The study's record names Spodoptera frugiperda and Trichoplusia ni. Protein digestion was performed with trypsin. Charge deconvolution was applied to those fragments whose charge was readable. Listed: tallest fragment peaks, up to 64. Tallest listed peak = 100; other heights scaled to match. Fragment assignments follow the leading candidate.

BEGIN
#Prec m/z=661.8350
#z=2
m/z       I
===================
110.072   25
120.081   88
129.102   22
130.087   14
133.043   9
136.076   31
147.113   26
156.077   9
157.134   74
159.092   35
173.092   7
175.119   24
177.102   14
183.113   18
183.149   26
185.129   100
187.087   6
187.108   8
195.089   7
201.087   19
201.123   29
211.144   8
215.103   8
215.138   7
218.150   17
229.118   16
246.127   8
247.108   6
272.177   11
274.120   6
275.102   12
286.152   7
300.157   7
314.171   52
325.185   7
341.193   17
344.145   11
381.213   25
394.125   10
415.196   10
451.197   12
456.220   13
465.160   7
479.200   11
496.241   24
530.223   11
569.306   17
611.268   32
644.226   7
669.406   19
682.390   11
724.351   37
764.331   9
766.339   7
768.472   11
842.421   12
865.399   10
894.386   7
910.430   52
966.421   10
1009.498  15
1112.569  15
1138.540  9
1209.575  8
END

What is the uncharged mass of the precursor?
It comes to 1321.655 Da, via (m/z − 1.00728) × 2.

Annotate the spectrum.
129.102 y1-H2O
130.087 y1-NH3
136.076 immonium Y
147.113 y1
157.134 a2
159.092 immonium W
173.092 int. AE-CO
185.129 b2
201.087 int. AE
201.123 y2-NH3
218.150 y2
229.118 int. EV
300.157 int. AEV
314.171 b3
344.145 int. LDD
381.213 y3
394.125 int. DDY
415.196 int. EVW
465.160 int. DDYA
496.241 y4
530.223 int. WLDD
611.268 y5
724.351 y6
910.430 y7
1009.498 y8
1138.540 y9
1209.575 y10

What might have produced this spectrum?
{"LAEVWLDDYAK": "99%"}